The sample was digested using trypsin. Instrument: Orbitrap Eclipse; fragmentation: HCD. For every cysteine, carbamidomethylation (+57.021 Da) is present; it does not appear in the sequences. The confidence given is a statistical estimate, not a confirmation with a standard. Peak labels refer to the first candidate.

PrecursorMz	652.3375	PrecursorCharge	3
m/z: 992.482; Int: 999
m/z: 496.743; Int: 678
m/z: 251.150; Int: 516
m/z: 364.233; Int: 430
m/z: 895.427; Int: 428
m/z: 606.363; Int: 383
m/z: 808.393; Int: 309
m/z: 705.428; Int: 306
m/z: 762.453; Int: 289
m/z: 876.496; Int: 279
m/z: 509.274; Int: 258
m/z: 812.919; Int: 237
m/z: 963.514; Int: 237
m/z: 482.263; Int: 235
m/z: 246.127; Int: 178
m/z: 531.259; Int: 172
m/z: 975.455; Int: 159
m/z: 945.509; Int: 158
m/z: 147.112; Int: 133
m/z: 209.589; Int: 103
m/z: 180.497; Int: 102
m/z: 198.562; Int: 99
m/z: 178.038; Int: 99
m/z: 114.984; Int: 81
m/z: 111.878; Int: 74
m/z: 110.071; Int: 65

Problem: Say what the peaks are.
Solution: 147.11 = y1 +K, 509.27 = y4 +SFQ, 808.39 = y7 +GNQ, 895.43 = y8 +S, 992.48 = y9 +P, 496.74 = y9²⁺, 251.15 = b2 +LH, 364.23 = b3 +I, 606.36 = b5 +IE, 705.43 = b6 +V, 762.45 = b7 +G, 876.50 = b8 +N, 963.51 = b9 +S, 482.26 = b9²⁺, 975.46 = y9-NH3, 531.26 = y10-H2O²⁺, 945.51 = b9-H2O, 110.07 = immonium H

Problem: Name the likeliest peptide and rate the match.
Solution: {"LHIIEVGNSPSGNQSFQK": 0.99}